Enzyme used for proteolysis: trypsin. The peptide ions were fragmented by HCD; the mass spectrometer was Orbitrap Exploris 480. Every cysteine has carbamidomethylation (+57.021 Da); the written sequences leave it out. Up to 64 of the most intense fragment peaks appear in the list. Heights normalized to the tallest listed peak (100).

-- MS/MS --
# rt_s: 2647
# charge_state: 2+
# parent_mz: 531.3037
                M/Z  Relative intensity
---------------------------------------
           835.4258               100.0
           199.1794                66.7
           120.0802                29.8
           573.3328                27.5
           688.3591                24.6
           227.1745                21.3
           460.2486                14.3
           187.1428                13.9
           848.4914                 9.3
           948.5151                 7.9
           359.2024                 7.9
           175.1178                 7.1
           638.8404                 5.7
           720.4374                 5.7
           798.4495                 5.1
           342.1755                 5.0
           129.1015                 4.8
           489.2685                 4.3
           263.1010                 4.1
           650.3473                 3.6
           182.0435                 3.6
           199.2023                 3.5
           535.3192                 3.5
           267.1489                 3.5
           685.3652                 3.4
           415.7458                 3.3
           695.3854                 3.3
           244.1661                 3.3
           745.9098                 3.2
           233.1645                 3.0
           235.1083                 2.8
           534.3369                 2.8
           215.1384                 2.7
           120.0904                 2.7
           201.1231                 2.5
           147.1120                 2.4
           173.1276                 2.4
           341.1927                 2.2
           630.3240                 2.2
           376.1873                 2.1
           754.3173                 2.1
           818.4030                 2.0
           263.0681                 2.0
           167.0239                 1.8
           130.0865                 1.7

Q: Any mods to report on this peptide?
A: No, nothing to report.

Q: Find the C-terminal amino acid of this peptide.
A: R, arginine.

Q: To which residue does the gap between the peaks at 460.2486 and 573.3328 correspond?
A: Subtraction gives 113.0842, which matches the residue mass of leucine or isoleucine (L/I) (113.0841).

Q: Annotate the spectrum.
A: F immonium at 120.0802 | y1+ at 175.1178 | IT-CO internal at 187.1428 | a2+ at 199.1794 | IT internal at 215.1384 | b2+ at 227.1745 | FD-CO internal at 235.1083 | FD internal at 263.1010 | y3-H2O+ at 341.1927 | y3-NH3+ at 342.1755 | y3+ at 359.2024 | IFD internal at 376.1873 | y4+ at 460.2486 | b4+ at 489.2685 | y5+ at 573.3328 | y6+ at 688.3591 | y7-NH3+ at 818.4030 | y7+ at 835.4258 | y8+ at 948.5151

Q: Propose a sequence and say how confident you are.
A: IIFDITPSR
Assignment confidence: 99%